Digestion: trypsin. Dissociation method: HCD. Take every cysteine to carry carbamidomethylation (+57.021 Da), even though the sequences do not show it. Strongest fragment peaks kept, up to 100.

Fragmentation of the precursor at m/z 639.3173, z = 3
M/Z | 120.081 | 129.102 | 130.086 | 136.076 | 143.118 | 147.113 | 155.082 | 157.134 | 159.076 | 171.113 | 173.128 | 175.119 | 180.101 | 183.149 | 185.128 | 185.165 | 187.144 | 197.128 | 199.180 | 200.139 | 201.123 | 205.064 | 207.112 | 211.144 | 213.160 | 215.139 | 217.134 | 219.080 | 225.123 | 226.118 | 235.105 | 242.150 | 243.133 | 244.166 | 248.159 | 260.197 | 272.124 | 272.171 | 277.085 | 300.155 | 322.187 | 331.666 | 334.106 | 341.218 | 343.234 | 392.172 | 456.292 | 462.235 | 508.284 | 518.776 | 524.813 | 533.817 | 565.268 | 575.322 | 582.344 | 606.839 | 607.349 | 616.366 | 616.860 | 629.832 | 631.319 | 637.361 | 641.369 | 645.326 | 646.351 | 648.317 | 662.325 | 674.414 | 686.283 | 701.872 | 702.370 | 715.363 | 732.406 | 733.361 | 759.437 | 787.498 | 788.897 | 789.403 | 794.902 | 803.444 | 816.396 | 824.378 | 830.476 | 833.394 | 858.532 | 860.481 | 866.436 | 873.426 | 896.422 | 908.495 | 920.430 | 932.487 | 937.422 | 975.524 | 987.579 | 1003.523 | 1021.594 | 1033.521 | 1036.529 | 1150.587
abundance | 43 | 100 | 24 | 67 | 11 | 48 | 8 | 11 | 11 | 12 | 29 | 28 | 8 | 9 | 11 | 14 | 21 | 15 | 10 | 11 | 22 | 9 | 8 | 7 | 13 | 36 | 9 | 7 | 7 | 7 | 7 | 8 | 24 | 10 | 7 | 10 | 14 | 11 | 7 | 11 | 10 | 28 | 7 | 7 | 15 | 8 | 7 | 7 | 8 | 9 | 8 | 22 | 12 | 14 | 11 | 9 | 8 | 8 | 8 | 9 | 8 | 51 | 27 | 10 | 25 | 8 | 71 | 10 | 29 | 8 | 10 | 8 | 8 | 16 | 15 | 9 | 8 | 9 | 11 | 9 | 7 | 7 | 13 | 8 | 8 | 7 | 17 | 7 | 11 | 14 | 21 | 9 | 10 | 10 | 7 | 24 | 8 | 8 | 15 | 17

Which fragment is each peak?
120.081 Imm-F | 175.119 y1 | 226.118 y3++ | 322.187 y2 | 331.666 y6++ | 508.284 b5 | 518.776 b10++ | 565.268 y5 | 662.325 y6 | 733.361 y7 | 816.396 y8-CH4SO | 866.436 b8 | 873.426 y9-CH4SO | 937.422 y9

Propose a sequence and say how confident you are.
VSAHITEQLGM[Oxidation]APGGEFR - secure, 99%
Apparently also in the isolation window: RQNGDDPLLTYRFPPK, charge 3, m/z 639.67; its peaks: 147.113 y1 | 244.166 y2 | 341.218 y3 | 686.283 b6 | 896.422 b8 | 908.495 y7